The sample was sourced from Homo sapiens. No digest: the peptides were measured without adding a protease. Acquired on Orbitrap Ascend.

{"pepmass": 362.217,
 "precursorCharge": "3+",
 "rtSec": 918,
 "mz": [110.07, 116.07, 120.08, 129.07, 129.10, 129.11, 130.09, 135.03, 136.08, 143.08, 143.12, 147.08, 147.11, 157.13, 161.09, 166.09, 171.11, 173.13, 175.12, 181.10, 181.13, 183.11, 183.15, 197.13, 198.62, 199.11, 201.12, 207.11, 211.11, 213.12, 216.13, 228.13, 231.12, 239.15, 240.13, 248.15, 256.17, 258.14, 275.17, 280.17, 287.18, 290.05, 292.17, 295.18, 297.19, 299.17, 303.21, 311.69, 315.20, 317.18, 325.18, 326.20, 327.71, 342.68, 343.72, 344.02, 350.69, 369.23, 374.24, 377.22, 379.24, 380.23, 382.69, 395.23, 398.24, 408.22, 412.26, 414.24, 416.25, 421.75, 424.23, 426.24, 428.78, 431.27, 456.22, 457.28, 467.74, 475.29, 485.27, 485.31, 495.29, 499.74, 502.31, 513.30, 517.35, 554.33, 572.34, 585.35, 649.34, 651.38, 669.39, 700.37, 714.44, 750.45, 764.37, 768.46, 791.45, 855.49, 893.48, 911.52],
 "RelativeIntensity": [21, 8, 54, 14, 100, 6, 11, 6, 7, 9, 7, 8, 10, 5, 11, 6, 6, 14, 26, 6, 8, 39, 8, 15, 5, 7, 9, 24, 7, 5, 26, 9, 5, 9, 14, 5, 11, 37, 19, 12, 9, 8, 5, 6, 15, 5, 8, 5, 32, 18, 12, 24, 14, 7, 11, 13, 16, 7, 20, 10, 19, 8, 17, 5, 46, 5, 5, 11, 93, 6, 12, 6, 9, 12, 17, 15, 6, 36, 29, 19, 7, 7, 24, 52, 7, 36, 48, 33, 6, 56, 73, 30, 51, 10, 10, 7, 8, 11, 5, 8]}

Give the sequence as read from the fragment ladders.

Neutral precursor mass: 1083.629 Da, from m/z 362.217 at charge 3+.

Reading the y ions from the C-terminus, with water plus a proton (19.018) as the start:
y1 147.11: +128.09 = K
y2 275.17: +128.06 = Q
y3 374.24: +99.07 = V
y4 475.29: +101.05 = T
y5 572.34: +97.05 = P
y6 669.39: +97.05 = P
y7 768.46: +99.07 = V
Subtracting the last y ion from MH+: 316.18 = an unresolved gap

b series from the N-terminal end, starting value H+ (1.007):
b ion 317.18: +316.17 = an unresolved gap
b ion 416.25: +99.07 = V
b ion 513.30: +97.05 = P

These steps get as far as [316.17]VPPTVQK, leaving the gaps open.

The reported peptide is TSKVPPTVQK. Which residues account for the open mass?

- TSK: calculated 316.175, observed 316.17
Its calculated mass is 1083.629 Da, and the precursor gives 1083.629.

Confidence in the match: secure, 99%
Ions assigned:
129.10	y1-H2O
130.09	y1-NH3
147.11	y1
161.09	a2
248.15	b5-H2O++
258.14	y2-NH3
275.17	y2
297.19	int SKV-H2O
299.17	b3-H2O
315.20	int SKV
317.18	b3
326.20	y6-H2O++
374.24	y3
395.23	int VPPT
398.24	b4-H2O
412.26	int SKVP
416.25	b4
426.24	int PTVQ
457.28	y4-H2O
475.29	y4
485.31	a5
495.29	b5-H2O
513.30	b5
554.33	y5-H2O
572.34	y5
651.38	y6-H2O
669.39	y6
750.45	y7-H2O
768.46	y7
Probable co-eluting peptide: SSFDM[+15.9949]AQKR, 3+, precursor 362.51. Ions: y1 175.12, y2 303.21, y3 431.27, y4 502.31, y5 649.34, y6 764.37